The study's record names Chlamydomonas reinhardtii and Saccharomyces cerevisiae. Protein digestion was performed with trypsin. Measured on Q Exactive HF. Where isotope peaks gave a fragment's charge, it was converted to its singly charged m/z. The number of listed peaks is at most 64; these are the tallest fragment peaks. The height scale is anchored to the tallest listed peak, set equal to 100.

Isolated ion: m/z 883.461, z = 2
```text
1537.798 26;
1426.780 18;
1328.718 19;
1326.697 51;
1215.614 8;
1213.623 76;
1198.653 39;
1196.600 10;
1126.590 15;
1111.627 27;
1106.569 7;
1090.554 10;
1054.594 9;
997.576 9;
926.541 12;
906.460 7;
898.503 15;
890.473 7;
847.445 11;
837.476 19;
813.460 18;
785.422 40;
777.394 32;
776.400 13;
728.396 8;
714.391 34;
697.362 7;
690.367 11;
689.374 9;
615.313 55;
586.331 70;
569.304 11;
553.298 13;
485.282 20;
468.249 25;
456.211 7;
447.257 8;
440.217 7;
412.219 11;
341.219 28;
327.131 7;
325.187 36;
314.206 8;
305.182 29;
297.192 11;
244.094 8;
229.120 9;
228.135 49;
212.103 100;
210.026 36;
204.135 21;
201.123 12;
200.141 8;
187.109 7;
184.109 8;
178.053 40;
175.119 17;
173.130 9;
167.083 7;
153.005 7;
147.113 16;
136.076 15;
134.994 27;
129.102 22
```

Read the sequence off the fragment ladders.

The precursor ion at m/z 883.461 carries charge 2+, so its neutral mass is 1764.907 Da.

Beginning at water plus a proton (19.018), read the y ions from the C-terminus:
y1 147.113: +128.095 = K
y2 204.135: +57.022 = G
y3 305.182: +101.047 = T
y4 468.249: +163.067 = Y
y5 615.313: +147.064 = F
y6 728.396: +113.083 = L/I
y7 785.422: +57.026 = G
y8 898.503: +113.081 = L/I
y10 1126.590: +228.087 = a gap, perhaps M + P, or N + N
y11 1213.623: +87.033 = S
y12 1326.697: +113.074 = L/I
y14 1537.798: +211.101 = a gap, perhaps N + P
Beyond the last y ion, up to the whole peptide (MH+): 228.12 = a gap, perhaps D + L/I, or E + V

From a start of one proton (1.007), the b ions read from the N-terminal end:
b2 229.120: +228.113 = a gap, perhaps D + L/I, or E + V, or M + P
b4 440.217: +211.097 = a gap, perhaps N + P
b5 553.298: +113.081 = L/I

Result: [228.113 Da][211.097 Da]LS[228.087 Da]LGLFYTGK, incomplete where a mass is shown. Any L could be I.

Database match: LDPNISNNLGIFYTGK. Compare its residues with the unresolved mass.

228.113: LD, 228.111 by calculation
211.097: PN, 211.096 by calculation
228.087: NN, 228.086 by calculation
Whole peptide: calculated 1764.905 Da, measured 1764.907.

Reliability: very strong
Assigned peaks:
147.113  y1
204.135  y2
305.182  y3
468.249  y4
615.313  y5
728.396  y6
785.422  y7
898.503  y8
1126.590  y10
1213.623  y11
1326.697  y12
1537.798  y14
229.120  b2
440.217  b4
553.298  b5
129.102  y1-H2O
187.109  y2-NH3
1196.600  y11-NH3
201.123  a2
412.219  a4
325.187  int. PNI
327.131  int. DPN
136.076  Y immonium